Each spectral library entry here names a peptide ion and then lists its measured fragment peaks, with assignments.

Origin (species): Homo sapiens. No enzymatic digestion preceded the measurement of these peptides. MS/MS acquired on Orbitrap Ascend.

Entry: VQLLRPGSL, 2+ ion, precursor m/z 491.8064
117.102 3
120.081 14
129.102 3
132.102 2 y1+
135.035 2
136.062 2
136.076 10
143.118 3
157.134 1
165.055 3
166.086 4
173.129 3
182.082 5
184.074 2
187.108 21
194.082 4
199.181 6 int(LL-CO)
201.123 1 y2-H2O+
202.083 1
211.108 10 b2-NH3+
219.135 2 y2+
223.108 3
227.176 1 int(LL)
228.135 16 b2+
333.645 1
339.161 2
341.219 3 b3+
360.159 2
373.209 7 y4+
374.122 2
383.276 2 int(LLR)
391.780 2
420.282 1
427.767 2
436.275 2
458.240 4
474.288 1
476.789 2
494.309 4
529.309 8 y5+
548.288 2
560.221 3
561.217 1
568.227 4
569.228 8
610.404 4 b5+
642.394 28 y6+
714.017 1
732.408 5
735.419 3
737.269 2
747.436 2
755.333 6
755.479 100 y7+
778.430 4
781.416 2
819.440 6
848.479 2
865.526 15 y8-H2O+
866.512 16 y8-NH3+
869.509 2
883.534 9 y8+
954.585 20
982.588 15
How sure: very strong, 99%

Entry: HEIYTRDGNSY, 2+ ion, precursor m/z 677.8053
110.070 15 imm(H)
112.050 1
136.076 2 imm(Y)
176.082 1
182.081 1 y1+
194.093 1
221.103 2
239.114 6 a2+
249.098 5 b2-H2O+
267.109 20 b2+
362.182 6 b3-H2O+
380.193 5 b3+
578.265 1 b10-H2O++
587.768 2
651.282 1
812.358 5 y7+
925.437 1
975.416 19 y8+
1055.493 1
1086.497 4 b9+
1088.501 50 y9+
1173.525 6 b10+
1191.539 3
1200.541 1
1217.545 31 y10+
1318.585 6
1336.583 8
1354.602 100 p+
How sure: very strong, 99%